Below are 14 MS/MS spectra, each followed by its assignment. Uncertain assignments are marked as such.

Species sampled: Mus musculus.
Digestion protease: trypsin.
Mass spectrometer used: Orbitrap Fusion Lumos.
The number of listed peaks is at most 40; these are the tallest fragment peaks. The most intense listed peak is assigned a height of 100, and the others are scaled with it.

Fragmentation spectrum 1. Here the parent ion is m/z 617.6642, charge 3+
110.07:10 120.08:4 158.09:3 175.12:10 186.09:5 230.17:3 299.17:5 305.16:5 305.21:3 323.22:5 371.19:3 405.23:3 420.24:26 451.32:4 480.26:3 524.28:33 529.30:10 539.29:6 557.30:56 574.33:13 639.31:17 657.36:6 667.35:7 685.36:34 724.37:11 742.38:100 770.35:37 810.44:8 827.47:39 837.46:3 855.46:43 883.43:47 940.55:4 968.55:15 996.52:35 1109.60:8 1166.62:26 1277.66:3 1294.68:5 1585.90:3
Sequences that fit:
* (tmtpro)-N(deam)HQGLLLMDTTFR | 0.99
Mass error: +1.4 ppm
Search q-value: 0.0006
Residues the ladder does not order: T10-F12
Peak identities: 175.12 = y(1), 524.28 = y(4), 639.31 = y(5), 770.35 = y(6), 883.43 = y(7), 996.52 = y(8), 1109.60 = y(9), 1166.62 = y(10), 1294.68 = y(11), 420.24 = b(1), 557.30 = b(2), 685.36 = b(3), 742.38 = b(4), 855.46 = b(5), 968.55 = b(6), 158.09 = y(1)-NH3, 305.16 = y(2)-NH3, 1277.66 = y(11)-NH3, 539.29 = b(2)-H2O, 667.35 = b(3)-H2O, 724.37 = b(4)-H2O, 837.46 = b(5)-H2O, 529.30 = a(2), 657.36 = a(3), 827.47 = a(5), 940.55 = a(6), 186.09 = internal QG, 299.17 = internal QGL, 110.07 = immonium H, 120.08 = immonium F, 305.21 = cleaved tag

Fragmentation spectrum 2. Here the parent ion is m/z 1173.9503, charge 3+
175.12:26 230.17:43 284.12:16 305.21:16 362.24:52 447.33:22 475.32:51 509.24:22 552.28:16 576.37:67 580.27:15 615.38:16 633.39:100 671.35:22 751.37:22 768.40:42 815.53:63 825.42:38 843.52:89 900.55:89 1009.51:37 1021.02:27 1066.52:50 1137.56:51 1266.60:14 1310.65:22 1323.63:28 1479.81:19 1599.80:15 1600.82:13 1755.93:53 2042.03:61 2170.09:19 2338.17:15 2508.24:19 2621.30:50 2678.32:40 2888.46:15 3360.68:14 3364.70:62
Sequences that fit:
* (tmtpro)-GLTGPIGP(ox)P(ox)GPAGAP(ox)GDK(tmtpro)GEAGPSGPP(ox)GPTGAR | 0.35
* (tmtpro)-GLTGPIGPP(ox)GP(ox)AGAP(ox)GDK(tmtpro)GEAGPSGPP(ox)GPTGAR | 0.35
The site of the modification is ambiguous.
Peak identities for the first candidate: 175.12 = y(1), 671.35 = y(7), 768.40 = y(8), 825.42 = y(9), 1009.51 = y(11), 1066.52 = y(12), 1137.56 = y(13), 1266.60 = y(14), 1323.63 = y(15), 1755.93 = y(16), 1021.02 = y(19) 2+, 1310.65 = y(26) 2+, 362.24 = b(1), 475.32 = b(2), 576.37 = b(3), 633.39 = b(4), 843.52 = b(6), 900.55 = b(7), 1479.81 = b(14), 751.37 = y(8)-NH3, 615.38 = b(4)-H2O, 1600.82 = b(30)-NH3 2+, 447.33 = a(2), 815.53 = a(6), 284.12 = internal GP(ox)P(ox), 509.24 = internal P(ox)P(ox)GPAG, 305.21 = cleaved tag

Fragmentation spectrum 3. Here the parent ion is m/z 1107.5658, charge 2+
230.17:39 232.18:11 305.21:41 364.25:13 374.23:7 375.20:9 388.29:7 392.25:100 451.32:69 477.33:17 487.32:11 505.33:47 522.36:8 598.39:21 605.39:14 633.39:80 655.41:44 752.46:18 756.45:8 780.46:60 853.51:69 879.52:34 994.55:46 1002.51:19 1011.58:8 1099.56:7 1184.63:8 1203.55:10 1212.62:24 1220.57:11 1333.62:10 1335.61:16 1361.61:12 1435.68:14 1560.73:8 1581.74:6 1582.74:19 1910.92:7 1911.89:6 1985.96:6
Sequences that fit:
* [+304.2071]-SIQFVDW[+31.9898]C[+45.9877]PTGFK[+304.2071] | 0.40
Peak identities: 451.32 = y(1), 598.39 = y(2), 655.41 = y(3), 756.45 = y(4), 853.51 = y(5), 1002.51 = y(6), 1220.57 = y(7), 1335.61 = y(8), 1581.74 = y(10), 392.25 = b(1), 505.33 = b(2), 633.39 = b(3), 780.46 = b(4), 879.52 = b(5), 994.55 = b(6), 1212.62 = b(7), 1361.61 = b(8), 1203.55 = y(7)-NH3, 487.32 = b(2)-H2O, 364.25 = a(1), 477.33 = a(2), 605.39 = a(3), 752.46 = a(4), 1184.63 = a(7), 1333.62 = a(8), 375.20 = internal QFV, 305.21 = cleaved tag

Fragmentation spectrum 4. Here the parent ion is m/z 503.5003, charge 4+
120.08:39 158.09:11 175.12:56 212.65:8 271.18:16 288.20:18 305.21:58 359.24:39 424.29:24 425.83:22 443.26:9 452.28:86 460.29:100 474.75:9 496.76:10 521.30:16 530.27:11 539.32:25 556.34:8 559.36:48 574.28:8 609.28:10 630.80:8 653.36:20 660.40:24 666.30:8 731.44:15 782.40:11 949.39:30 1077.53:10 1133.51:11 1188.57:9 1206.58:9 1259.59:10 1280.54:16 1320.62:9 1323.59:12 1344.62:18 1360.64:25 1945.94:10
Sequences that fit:
* (tmtpro)-FSNEEIAM(ox)ATVTALR with a calcium ion in place of two protons (+37.947 Da); the site is not settled | 0.90
Peak identities: 175.12 = y(1), 288.20 = y(2), 359.24 = y(3), 460.29 = y(4), 559.36 = y(5), 660.40 = y(6), 731.44 = y(7), 452.28 = b(1), 539.32 = b(2), 653.36 = b(3), 782.40 = b(4), 949.39 = b(5), 1133.51 = b(7), 1280.54 = b(8), 158.09 = y(1)-NH3, 271.18 = y(2)-NH3, 443.26 = y(4)-NH3, 521.30 = b(2)-H2O, 424.29 = a(1), 120.08 = immonium F, 305.21 = cleaved tag

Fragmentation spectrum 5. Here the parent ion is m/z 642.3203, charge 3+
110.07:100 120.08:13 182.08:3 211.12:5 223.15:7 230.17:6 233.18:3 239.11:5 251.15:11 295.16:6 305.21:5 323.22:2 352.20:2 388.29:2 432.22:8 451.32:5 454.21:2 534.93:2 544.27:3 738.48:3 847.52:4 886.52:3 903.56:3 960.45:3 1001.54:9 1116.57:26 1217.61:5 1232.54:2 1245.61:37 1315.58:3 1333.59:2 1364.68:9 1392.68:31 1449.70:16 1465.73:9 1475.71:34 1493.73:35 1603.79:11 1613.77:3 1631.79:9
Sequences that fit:
* [+304.2071]-C[+45.9877]K[+304.2071]DDEFTHLY | 0.90
Peak identities: 182.08 = y(1), 295.16 = y(2), 432.22 = y(3), 454.21 = b(1), 886.52 = b(2), 1001.54 = b(3), 1116.57 = b(4), 1245.61 = b(5), 1392.68 = b(6), 1493.73 = b(7), 1475.71 = b(7)-H2O, 1613.77 = b(8)-NH3, 1217.61 = a(5), 1364.68 = a(6), 1465.73 = a(7), 211.12 = internal TH-CO, 223.15 = internal HL-CO, 239.11 = internal TH, 251.15 = internal HL, 352.20 = internal THL, 110.07 = immonium H, 120.08 = immonium F, 305.21 = cleaved tag

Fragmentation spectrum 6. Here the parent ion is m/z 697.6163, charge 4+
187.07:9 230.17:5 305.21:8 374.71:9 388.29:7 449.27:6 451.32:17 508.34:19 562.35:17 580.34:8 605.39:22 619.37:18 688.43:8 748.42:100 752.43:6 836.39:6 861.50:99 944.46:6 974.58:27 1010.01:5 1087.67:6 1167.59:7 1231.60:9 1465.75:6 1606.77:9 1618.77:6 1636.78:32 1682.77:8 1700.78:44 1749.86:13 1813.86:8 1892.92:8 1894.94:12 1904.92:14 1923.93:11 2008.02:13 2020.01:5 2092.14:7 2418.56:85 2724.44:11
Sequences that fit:
* (tmtpro)-SGLGELILPENEPGSSIM(ox)PGK(tmtpro), carrying a calcium ion in place of two protons (+37.947 Da) at an undetermined site | 0.85
Peak identities: 451.32 = y(1), 508.34 = y(2), 605.39 = y(3), 752.43 = y(4), 1700.78 = y(13), 1813.86 = y(14), 449.27 = b(2), 562.35 = b(3), 619.37 = b(4), 748.42 = b(5), 861.50 = b(6), 974.58 = b(7), 1087.67 = b(8), 1465.75 = b(11), 688.43 = y(4)-CH4SO, 1636.78 = y(13)-CH4SO, 1682.77 = y(13)-H2O, 1749.86 = y(14)-CH4SO, 1904.92 = b(16)-H2O, 187.07 = internal GE, 305.21 = cleaved tag

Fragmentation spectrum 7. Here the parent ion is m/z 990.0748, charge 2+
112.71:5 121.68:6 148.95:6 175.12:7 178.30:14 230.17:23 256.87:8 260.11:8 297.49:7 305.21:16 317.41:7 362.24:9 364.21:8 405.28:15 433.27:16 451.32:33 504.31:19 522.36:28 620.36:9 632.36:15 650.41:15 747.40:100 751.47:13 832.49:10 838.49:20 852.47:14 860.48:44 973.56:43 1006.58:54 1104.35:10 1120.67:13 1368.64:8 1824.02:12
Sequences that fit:
* (tmtpro)-GAAQN(deam)IIPASTGAAK(tmtpro) | 0.99
Mass error: +0.3 ppm
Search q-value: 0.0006
Residues the ladder does not order: P8-A9, G12-A13
Peak identities: 451.32 = y(1), 522.36 = y(2), 650.41 = y(4), 751.47 = y(5), 838.49 = y(6), 1006.58 = y(8), 362.24 = b(1), 433.27 = b(2), 504.31 = b(3), 632.36 = b(4), 747.40 = b(5), 860.48 = b(6), 973.56 = b(7), 405.28 = a(2), 832.49 = a(6), 305.21 = cleaved tag

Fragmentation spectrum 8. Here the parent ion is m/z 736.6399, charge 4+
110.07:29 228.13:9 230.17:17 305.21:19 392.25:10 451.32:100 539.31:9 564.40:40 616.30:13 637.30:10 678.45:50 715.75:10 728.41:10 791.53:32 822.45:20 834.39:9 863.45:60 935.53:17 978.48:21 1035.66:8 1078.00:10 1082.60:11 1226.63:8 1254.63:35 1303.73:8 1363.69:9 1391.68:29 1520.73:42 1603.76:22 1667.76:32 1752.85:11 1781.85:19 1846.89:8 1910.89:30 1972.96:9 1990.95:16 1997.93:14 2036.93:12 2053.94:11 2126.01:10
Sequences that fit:
* (tmtpro)-TREGN(deam)DLYHEM(ox)IESGVINLK(tmtpro) | 0.95
Mass error: +0.0 ppm
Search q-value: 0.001
Residues the ladder does not order: T1-N5, L7-Y8, I12-E13, S14-G15
Peak identities: 451.32 = y(1), 564.40 = y(2), 678.45 = y(3), 791.53 = y(4), 863.45 = b(5), 978.48 = b(6), 1254.63 = b(8), 1391.68 = b(9), 1520.73 = b(10), 1667.76 = b(11), 834.39 = b(11) 2+, 637.30 = b(13) 3+, 2053.94 = b(15), 1603.76 = b(11)-CH4SO, 1226.63 = a(8), 1363.69 = a(9), 228.13 = internal IN, 110.07 = immonium H, 305.21 = cleaved tag

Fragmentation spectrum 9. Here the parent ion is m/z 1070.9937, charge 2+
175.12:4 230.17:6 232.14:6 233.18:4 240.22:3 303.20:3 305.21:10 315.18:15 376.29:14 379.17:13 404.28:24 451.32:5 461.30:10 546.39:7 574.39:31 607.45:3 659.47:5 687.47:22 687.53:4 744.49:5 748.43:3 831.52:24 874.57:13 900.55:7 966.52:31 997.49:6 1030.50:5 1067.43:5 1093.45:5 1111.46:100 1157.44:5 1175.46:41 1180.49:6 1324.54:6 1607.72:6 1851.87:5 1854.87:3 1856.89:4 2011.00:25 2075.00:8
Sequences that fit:
* [+304.2071]-VGLIGSC[+45.9877]TNSSYEDMGR isolated at M+2 | 0.50
* [+304.2071]-VGLIGSC[+45.9877]TN[+0.9840]SSYEDMGR isolated at M+1 | 0.25
Either deamidation, or the instrument picked a heavier isotope.
Peak identities for the first candidate: 175.12 = y(1), 232.14 = y(2), 404.28 = b(1), 461.30 = b(2), 574.39 = b(3), 687.47 = b(4), 744.49 = b(5), 831.52 = b(6), 376.29 = a(1), 546.39 = a(3), 659.47 = a(4), 305.21 = cleaved tag

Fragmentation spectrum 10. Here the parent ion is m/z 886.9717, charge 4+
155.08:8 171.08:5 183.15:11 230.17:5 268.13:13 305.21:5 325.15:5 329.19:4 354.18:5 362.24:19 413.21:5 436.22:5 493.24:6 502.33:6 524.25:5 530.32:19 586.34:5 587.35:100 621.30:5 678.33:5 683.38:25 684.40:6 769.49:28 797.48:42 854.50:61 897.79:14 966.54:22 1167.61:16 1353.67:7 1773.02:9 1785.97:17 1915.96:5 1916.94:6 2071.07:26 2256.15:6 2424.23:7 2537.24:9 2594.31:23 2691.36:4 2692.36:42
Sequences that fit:
* (tmtpro)-GPAGPIGPP(ox)GPAGQP(ox)GDK(tmtpro)GEGGSP(ox)GLP(ox)GIAGPR | 0.65
Peak identities: 329.19 = y(3), 683.38 = y(7), 966.54 = y(10), 1167.61 = y(13), 1353.67 = y(15), 1785.97 = y(16), 2071.07 = y(19), 2256.15 = y(21), 2424.23 = y(23), 2594.31 = y(25), 2691.36 = y(26), 897.79 = y(26) 3+, 362.24 = b(1), 530.32 = b(3), 587.35 = b(4), 684.40 = b(5), 797.48 = b(6), 854.50 = b(7), 2692.36 = b(24), 502.33 = a(3), 769.49 = a(6), 155.08 = internal GP, 171.08 = internal P(ox)G, 268.13 = internal GPP(ox), 325.15 = internal GPP(ox)G, 354.18 = internal PAGQ, 436.22 = internal PP(ox)GPA, 493.24 = internal PP(ox)GPAG, 524.25 = internal P(ox)GPAGQ, 305.21 = cleaved tag

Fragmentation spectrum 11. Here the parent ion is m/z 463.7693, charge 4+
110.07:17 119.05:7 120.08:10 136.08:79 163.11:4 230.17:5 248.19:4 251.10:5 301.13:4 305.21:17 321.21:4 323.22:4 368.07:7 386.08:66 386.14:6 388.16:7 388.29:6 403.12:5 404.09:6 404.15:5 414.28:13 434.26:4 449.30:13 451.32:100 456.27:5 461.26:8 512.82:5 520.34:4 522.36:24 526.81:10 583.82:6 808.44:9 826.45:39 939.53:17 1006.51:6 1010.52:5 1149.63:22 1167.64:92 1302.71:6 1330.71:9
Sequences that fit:
* (tmtpro)-HRP(ox)DLIDYAK(tmtpro) | 0.55
* (tmtpro)-H(ox)RPDLIDYAK(tmtpro) | 0.20
The site of the modification is ambiguous.
Peak identities for the first candidate: 451.32 = y(1), 522.36 = y(2), 826.45 = b(4), 939.53 = b(5), 526.81 = b(6) 2+, 1167.64 = b(7), 1330.71 = b(8), 808.44 = b(4)-H2O, 461.26 = b(5)-H2O 2+, 1149.63 = b(7)-H2O, 414.28 = a(1), 1302.71 = a(8), 110.07 = immonium H, 136.08 = immonium Y, 305.21 = cleaved tag

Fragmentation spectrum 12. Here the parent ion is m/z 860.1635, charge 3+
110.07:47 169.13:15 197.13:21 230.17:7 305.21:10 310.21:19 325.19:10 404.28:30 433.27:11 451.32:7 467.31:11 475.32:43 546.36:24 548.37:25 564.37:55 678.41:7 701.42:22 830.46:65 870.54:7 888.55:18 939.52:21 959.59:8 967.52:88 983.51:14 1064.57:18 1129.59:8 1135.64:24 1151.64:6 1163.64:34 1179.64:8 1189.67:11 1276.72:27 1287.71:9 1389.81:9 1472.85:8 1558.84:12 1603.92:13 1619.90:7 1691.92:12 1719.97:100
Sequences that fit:
* (tmtpro)-VAPEEHPVLLTEAPLNP(ox)K(tmtpro) | 0.75
Peak identities: 451.32 = y(1), 564.37 = y(2), 678.41 = y(3), 888.55 = y(5), 959.59 = y(6), 1189.67 = y(8), 404.28 = b(1), 475.32 = b(2), 701.42 = b(4), 830.46 = b(5), 967.52 = b(6), 1064.57 = b(7), 1163.64 = b(8), 1276.72 = b(9), 1389.81 = b(10), 1619.90 = b(12), 546.36 = y(2)-H2O, 1472.85 = b(11)-H2O, 939.52 = a(6), 1135.64 = a(8), 169.13 = internal PV-CO, 197.13 = internal PV, 310.21 = internal PVL, 325.19 = internal PLN, 110.07 = immonium H, 305.21 = cleaved tag

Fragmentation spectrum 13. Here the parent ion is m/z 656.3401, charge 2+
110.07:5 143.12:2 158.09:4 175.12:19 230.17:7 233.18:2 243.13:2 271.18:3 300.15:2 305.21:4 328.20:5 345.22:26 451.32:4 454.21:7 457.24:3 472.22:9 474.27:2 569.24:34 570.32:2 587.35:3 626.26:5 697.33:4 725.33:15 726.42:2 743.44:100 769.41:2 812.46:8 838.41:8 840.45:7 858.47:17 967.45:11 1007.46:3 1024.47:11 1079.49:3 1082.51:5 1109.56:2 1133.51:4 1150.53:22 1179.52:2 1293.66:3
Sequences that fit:
* [+304.2071]-C[+45.9877]N[+0.9840]GVLEGIR | 0.90
Peak identities: 175.12 = y(1), 345.22 = y(3), 474.27 = y(4), 587.35 = y(5), 743.44 = y(7), 858.47 = y(8), 454.21 = b(1), 569.24 = b(2), 626.26 = b(3), 725.33 = b(4), 838.41 = b(5), 967.45 = b(6), 1024.47 = b(7), 158.09 = y(1)-NH3, 271.18 = y(2)-NH3, 328.20 = y(3)-NH3, 457.24 = y(4)-NH3, 570.32 = y(5)-NH3, 726.42 = y(7)-NH3, 840.45 = y(8)-H2O, 697.33 = a(4), 243.13 = internal LE, 300.15 = internal LEG, 305.21 = cleaved tag

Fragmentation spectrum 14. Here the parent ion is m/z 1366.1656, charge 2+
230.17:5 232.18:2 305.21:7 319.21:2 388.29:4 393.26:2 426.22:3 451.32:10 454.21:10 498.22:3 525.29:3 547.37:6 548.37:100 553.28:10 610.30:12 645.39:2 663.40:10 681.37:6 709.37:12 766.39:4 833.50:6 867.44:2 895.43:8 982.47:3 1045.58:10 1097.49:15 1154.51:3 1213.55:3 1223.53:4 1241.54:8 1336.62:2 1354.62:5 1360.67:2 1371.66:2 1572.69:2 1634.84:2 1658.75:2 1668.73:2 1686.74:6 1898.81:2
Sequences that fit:
* [+304.2071]-C[+45.9877]VGVGESDGSIW[+31.9898]NPDGIDPK[+304.2071] | 0.40
Peak identities: 451.32 = y(1), 548.37 = y(2), 663.40 = y(3), 833.50 = y(5), 1045.58 = y(7), 1634.84 = y(12), 454.21 = b(1), 553.28 = b(2), 610.30 = b(3), 709.37 = b(4), 766.39 = b(5), 895.43 = b(6), 982.47 = b(7), 1097.49 = b(8), 1154.51 = b(9), 1241.54 = b(10), 1354.62 = b(11), 1572.69 = b(12), 1686.74 = b(13), 1898.81 = b(15), 645.39 = y(3)-H2O, 1360.67 = y(9)-NH3, 1223.53 = b(10)-H2O, 1336.62 = b(11)-H2O, 1668.73 = b(13)-H2O, 426.22 = a(1), 525.29 = a(2), 681.37 = a(4), 867.44 = a(6), 1213.55 = a(10), 1658.75 = a(13), 498.22 = internal PDGID, 305.21 = cleaved tag